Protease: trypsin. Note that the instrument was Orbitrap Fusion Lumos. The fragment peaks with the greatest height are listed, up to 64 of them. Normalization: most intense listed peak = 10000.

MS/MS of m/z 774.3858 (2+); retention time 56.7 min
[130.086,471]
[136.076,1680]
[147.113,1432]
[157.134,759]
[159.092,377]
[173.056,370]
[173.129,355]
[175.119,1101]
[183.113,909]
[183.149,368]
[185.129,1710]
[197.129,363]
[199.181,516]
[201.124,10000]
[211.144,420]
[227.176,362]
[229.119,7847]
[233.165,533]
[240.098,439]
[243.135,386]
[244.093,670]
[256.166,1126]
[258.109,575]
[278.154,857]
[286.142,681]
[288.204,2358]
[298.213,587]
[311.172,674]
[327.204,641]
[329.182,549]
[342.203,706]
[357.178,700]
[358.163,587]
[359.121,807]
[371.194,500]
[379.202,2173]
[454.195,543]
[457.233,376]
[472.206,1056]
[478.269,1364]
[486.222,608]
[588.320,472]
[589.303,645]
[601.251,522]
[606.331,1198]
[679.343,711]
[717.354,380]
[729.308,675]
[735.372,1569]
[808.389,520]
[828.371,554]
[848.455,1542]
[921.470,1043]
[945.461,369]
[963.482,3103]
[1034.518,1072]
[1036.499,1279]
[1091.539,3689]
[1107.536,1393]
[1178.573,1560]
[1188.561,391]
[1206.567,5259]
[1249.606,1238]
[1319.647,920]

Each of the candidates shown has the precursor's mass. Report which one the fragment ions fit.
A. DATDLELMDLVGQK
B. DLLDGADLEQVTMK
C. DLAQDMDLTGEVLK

B, that is, DLLDGADLEQVTMK. Tally of matched b and y ions: 1 for A, 15 for B and 3 for C.

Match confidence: near certain, 99%
Explained peaks:
y1-NH3	130.09
y1	147.11
internal DG	173.06
internal LL-CO	199.18
a2	201.12
internal LL	227.18
b2	229.12
internal EQ-H2O	240.10
internal LE	243.14
internal DGA	244.09
internal EQ	258.11
y2	278.15
internal LDG	286.14
internal QVT-H2O	311.17
internal QVT	329.18
b3	342.20
internal EQV	357.18
internal DLE	358.16
internal DGAD	359.12
internal LEQ	371.19
y3	379.20
b4	457.23
y4	478.27
internal DLEQ	486.22
y5-H2O	588.32
y5-NH3	589.30
y5	606.33
y6-H2O	717.35
y6	735.37
y7	848.46
y8	963.48
y9	1034.52
y10	1091.54
y11-H2O	1188.56
y11	1206.57
y12	1319.65